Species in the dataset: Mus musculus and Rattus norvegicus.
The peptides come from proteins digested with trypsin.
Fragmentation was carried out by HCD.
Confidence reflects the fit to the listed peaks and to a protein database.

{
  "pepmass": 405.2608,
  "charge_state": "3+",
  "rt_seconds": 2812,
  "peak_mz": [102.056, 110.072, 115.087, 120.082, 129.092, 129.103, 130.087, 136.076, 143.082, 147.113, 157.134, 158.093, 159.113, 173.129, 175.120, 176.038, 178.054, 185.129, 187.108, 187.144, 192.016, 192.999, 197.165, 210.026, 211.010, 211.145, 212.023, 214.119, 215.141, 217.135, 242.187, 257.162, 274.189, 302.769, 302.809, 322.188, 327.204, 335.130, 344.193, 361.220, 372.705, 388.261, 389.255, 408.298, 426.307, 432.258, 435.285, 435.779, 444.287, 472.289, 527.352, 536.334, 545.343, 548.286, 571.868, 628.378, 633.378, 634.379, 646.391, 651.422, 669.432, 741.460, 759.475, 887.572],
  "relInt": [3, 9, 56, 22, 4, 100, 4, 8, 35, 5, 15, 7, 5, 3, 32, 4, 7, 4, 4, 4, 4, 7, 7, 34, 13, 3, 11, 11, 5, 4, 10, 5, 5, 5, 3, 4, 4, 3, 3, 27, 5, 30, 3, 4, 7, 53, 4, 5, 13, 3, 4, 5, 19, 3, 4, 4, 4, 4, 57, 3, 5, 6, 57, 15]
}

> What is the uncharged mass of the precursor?
Evaluating 3 × (m/z − 1.00728) gives 1212.761 Da.

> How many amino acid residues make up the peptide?
Residue count: 12.

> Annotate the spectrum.
115.087	a2
143.082	b2
157.134	int(AL-CO)
158.093	y1-NH3
159.113	int(SV-CO)
175.120	y1
185.129	int(AL)
187.108	int(SV)
187.144	int(LT-CO)
214.119	b3
215.141	int(LT)
242.187	int(LK)
257.162	y2-NH3
274.189	y2
327.204	b4
344.193	y3-NH3
361.220	y3
426.307	int(ALKL)
432.258	y4
435.285	y8-H2O^2
435.779	y8-NH3^2
444.287	y8^2
545.343	y5
571.868	y11^2
628.378	y6-H2O
646.391	y6
651.422	b7-H2O
669.432	b7
741.460	y7-H2O
759.475	y7
887.572	y8

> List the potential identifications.
AAALKLTLASVR, secure, 99%

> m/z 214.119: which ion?
The peak at m/z 214.119 belongs to b3, i.e. the first 3 residues (AAA), charge 1+.